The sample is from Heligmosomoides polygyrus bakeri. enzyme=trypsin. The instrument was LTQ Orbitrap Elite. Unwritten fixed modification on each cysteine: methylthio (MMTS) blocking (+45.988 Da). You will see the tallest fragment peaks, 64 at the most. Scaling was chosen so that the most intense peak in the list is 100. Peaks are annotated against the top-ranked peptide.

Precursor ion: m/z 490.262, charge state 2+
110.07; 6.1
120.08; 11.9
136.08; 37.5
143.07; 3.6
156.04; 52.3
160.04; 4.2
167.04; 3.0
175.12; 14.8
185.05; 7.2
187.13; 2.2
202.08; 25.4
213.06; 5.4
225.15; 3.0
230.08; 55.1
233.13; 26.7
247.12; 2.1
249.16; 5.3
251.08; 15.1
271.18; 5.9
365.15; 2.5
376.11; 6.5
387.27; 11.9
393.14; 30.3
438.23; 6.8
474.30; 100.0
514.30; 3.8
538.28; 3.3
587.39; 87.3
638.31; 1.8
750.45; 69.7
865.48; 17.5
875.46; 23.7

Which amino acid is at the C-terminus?
Arginine, R.

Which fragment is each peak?
175.12 y1 | 387.27 y3 | 474.30 y4 | 587.39 y5 | 750.45 y6 | 865.48 y7 | 230.08 b2 | 393.14 b3 | 271.18 y2-17 | 376.11 b3-17 | 202.08 a2 | 365.15 a3 | 136.08 Y immonium

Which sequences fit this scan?
NDYLSVLR [secure]

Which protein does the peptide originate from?
Protein disulfide-isomerase A6 homolog (HPBE_LOCUS20511, A0A183GE00), residues 343 to 350.

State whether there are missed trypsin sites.
No missed sites.

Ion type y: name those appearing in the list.
y1, y3, y4, y5, y6 and y7.